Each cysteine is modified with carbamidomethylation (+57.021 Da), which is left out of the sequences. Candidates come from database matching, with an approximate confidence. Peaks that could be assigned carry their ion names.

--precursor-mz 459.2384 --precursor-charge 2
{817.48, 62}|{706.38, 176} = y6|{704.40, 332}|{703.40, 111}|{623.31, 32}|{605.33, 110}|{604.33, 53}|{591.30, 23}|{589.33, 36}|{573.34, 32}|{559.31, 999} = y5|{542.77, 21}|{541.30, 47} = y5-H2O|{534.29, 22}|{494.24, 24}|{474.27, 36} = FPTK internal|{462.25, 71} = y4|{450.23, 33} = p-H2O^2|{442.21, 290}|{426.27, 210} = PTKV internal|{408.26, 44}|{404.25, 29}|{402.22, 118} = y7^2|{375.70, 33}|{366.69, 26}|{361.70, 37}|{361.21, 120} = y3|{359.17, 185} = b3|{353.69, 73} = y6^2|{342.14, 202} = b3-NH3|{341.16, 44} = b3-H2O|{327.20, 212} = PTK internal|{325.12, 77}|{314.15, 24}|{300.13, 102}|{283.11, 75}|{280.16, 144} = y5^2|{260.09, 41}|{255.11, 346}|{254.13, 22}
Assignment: NPFPTKVD (0.99)
Chemical formula: C42H64N10O13; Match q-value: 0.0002

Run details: The origin of the sample is Myxococcus xanthus DK 1622. The sample: strain: DK1622 background; material: cells. Peptides were generated by digestion with trypsin. Recorded with HCD fragmentation (instrument: Orbitrap Exploris 480).